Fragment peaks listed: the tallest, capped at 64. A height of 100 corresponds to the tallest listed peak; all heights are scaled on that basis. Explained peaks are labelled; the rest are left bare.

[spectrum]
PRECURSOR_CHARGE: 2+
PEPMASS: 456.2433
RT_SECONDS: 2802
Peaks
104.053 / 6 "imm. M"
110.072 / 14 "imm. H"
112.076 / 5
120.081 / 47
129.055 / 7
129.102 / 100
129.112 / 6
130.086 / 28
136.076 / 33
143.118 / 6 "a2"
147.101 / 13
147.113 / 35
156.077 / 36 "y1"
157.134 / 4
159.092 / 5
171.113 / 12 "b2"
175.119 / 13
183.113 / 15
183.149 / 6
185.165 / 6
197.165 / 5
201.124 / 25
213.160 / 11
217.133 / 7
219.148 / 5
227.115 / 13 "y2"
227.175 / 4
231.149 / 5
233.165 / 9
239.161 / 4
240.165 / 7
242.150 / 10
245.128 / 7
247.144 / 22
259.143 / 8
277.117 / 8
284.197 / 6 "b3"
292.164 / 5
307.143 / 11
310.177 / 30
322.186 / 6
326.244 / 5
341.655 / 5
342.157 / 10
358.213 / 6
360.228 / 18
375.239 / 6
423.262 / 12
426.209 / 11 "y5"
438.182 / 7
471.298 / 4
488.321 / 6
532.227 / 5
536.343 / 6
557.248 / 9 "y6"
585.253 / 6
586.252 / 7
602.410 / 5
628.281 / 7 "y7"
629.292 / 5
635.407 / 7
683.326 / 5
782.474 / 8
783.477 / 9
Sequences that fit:
* LGLAMGAAAH | 99%
Elemental formula: C39H66N12O11S
Mass error: +2.8 ppm
Explained intensity: 15%
Bond coverage: 6 of 9
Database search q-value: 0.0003
Organism: Chlamydomonas reinhardtii
Precursor neutral mass: 910.472 Da

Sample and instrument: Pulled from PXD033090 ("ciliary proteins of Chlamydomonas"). This one is from Chlamydomonas reinhardtii. Recorded for this sample: strain: 21gr (CC-1690, mt+); genotype: wild type; material: cilia. Enzyme used for proteolysis: trypsin. The instrument was Q Exactive HF, and the fragmentation method was HCD.